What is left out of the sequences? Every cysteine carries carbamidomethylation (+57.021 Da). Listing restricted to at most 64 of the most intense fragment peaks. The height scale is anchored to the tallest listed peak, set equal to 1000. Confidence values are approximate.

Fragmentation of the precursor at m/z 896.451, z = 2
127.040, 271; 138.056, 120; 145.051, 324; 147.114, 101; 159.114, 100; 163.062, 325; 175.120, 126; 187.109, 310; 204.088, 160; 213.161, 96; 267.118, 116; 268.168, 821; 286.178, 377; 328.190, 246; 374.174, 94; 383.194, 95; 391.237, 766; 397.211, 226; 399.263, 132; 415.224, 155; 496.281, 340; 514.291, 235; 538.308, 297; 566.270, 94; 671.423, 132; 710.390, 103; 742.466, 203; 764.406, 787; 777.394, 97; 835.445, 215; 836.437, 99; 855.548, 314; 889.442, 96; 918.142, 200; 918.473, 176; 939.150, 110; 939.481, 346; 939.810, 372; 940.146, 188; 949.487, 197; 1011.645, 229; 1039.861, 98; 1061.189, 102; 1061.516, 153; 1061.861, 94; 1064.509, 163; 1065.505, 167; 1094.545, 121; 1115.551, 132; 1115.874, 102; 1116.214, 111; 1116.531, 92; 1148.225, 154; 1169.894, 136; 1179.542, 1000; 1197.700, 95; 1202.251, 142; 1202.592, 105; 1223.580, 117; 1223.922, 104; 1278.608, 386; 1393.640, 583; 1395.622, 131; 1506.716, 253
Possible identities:
1) VSVLDVN[Deamidated]DNAPEFPFK, probability 98%
PTMs: deamidation on N7 | Protein: Cadherin-related family member 5 (CDHR5, Q9HBB8) | Location: 112-127 | Species: Homo sapiens | Measured neutral mass: 1790.887 Da | Residues the ladder does not order: V1-S2, P11-E12, P14-F15
Explained peaks:
mz,ion
147.11,y1
159.11,a2
187.11,b2
213.16,int. VL
268.17,b3-H2O
286.18,b3
328.19,int. VLD
374.17,int. PEF
391.24,y3
399.26,b4
415.22,int. SVLD
496.28,b5-H2O
514.29,b5
538.31,y4
764.41,y6
835.45,y7
949.49,y8
1064.51,y9
1065.51,y9 iso1
1179.54,y10
1278.61,y11
1393.64,y12
1506.72,y13

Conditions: Source organism: Homo sapiens. Method used for fragmentation: HCD.